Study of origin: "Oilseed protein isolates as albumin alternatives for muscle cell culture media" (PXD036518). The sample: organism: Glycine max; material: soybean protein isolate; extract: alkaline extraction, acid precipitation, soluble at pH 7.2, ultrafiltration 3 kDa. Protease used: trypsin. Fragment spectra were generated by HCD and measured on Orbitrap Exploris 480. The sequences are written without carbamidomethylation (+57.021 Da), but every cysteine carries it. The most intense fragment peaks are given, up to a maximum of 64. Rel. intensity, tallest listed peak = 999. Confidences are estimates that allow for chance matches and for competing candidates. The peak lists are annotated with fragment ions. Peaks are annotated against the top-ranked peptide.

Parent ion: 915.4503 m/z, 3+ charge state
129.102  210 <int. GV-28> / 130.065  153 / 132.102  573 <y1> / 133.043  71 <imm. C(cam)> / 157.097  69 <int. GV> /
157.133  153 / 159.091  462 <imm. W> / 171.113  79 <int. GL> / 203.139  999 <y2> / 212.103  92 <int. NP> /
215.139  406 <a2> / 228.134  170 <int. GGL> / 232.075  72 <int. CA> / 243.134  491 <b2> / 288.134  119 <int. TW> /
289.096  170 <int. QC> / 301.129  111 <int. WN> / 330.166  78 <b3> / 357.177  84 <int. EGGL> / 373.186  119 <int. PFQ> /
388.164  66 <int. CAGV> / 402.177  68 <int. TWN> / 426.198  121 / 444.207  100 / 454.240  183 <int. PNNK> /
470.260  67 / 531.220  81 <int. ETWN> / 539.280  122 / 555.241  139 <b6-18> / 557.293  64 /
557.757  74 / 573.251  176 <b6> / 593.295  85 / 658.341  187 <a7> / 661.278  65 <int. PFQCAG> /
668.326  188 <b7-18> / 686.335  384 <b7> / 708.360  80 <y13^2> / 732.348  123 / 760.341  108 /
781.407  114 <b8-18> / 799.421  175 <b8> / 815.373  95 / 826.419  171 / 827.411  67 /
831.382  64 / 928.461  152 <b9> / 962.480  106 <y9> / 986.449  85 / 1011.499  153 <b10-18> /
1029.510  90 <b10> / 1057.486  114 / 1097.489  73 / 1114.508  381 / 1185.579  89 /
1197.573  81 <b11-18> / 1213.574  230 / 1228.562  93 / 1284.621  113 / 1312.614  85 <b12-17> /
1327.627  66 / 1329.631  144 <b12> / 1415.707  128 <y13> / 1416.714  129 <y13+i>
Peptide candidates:
* IESEGGLIETWNPNNKPFQCAGVAL: 0.90
Mass error: +0.5 ppm
Matched intensity: 72%
Backbone bonds with an ion: 11 of 24
Termini: one end was not made by the enzyme